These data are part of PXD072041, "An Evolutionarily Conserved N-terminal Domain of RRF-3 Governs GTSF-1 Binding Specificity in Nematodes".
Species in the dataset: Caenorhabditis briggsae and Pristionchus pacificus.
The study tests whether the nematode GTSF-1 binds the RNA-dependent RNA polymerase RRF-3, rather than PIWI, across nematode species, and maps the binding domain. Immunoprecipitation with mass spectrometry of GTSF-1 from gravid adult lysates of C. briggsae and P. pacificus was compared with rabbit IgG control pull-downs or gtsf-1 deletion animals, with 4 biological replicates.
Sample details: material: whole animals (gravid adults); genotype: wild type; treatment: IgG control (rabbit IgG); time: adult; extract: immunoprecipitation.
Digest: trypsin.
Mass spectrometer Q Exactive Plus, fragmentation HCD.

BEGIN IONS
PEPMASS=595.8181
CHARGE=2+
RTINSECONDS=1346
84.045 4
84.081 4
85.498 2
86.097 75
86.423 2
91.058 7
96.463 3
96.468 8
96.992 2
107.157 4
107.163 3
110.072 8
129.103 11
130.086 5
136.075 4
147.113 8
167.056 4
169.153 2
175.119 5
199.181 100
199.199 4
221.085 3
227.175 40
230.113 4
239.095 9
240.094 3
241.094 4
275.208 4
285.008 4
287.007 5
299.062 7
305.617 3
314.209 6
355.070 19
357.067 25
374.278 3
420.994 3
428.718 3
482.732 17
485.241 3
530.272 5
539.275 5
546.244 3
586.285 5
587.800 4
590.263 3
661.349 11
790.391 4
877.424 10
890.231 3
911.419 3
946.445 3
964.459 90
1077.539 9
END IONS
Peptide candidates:
* IISSEGDDVKK 0.99
Calculated monoisotopic mass: 1189.6190 Da
Mass error: +2.2 ppm
Share of listed intensity explained: 69%
Bond coverage: 8 of 10
Species: Pristionchus pacificus
Neutral mass: 1189.622 Da
Fragment assignments: [(84.045, "imm. E-H2O"), (84.081, "imm. K-NH3"), (86.097, "imm. L/I"), (129.103, "y_1-H2O"), (130.086, "y_1-NH3"), (147.113, "y_1"), (199.181, "a_2"), (227.175, "b_2"), (275.208, "y_2"), (314.209, "b_3"), (374.278, "y_3"), (482.732, "y_9²⁺"), (539.275, "y_10²⁺"), (661.349, "y_6"), (790.391, "y_7"), (877.424, "y_8"), (946.445, "y_9-H2O"), (964.459, "y_9"), (1077.539, "y_10")]